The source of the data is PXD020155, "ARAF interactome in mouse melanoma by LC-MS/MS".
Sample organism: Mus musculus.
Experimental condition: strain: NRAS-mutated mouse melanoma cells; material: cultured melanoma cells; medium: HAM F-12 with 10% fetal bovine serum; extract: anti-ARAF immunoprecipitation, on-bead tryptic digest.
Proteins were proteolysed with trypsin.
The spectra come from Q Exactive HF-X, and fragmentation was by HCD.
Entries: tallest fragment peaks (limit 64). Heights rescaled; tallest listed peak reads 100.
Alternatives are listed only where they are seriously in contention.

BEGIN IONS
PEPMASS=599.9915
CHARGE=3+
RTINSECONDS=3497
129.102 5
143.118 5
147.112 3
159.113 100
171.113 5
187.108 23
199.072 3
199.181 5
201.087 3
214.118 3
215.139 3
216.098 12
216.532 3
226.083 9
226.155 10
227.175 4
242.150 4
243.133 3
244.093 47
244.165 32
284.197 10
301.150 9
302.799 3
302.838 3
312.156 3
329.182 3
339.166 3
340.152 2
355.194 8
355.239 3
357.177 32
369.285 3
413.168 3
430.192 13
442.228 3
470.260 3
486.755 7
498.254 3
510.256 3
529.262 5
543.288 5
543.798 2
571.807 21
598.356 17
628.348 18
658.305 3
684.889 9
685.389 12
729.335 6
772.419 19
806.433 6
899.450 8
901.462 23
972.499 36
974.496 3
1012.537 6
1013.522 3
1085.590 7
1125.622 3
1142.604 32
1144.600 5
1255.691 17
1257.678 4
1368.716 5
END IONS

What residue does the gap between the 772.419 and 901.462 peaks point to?
A difference of 129.043 is observed; it matches glutamate (E), residue mass 129.043.

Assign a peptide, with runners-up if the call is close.
  SVNEILGLAESSPKEPK	99%

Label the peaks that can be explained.
159.113 (a2) | 244.093 (int NE) | 972.499 (y9) | 244.165 (y2) | 357.177 (int NEI) | 1142.604 (y11) | 901.462 (y8) | 187.108 (b2) | 571.807 (y11++) | 772.419 (y7) | 628.348 (y12++) | 1255.691 (y12) | 598.356 (y5) | 430.192 (b4) | 216.098 (int NE-CO) | 685.389 (y6) | 284.197 (int ILG) | 226.155 (y2-H2O) | 301.150 (b3) | 226.083 (int NE-H2O) | 684.889 (y13++) | 355.194 (y3-H2O) | 486.755 (y9++) | 1085.590 (y10) | 806.433 (y15++) | 143.118 (int LG-CO) | 171.113 (int LG) | 199.181 (int IL-CO) | 129.102 (y1-H2O) | 242.150 (y4-H2O++) | 227.175 (int IL) | 215.139 (int EI-CO) | 147.112 (y1) | 470.260 (int NEIL) | 243.133 (int EI) | 201.087 (int AE) | 442.228 (y8-H2O++) | 339.166 (int NEI-H2O) | 413.168 (b4-NH3) | 214.118 (int VN)

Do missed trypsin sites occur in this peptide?
Yes; the enzyme missed 1, after K14.

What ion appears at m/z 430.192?
That peak, m/z 430.192, is b4: the first 4 residues (SVNE), charge 1+.

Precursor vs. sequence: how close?
The error is +0.4 ppm relative to the theoretical m/z of 599.9913.

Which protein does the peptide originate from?
Caspase activity and apoptosis inhibitor 1 (Caap1, Q8VDY9), residues 296 to 312.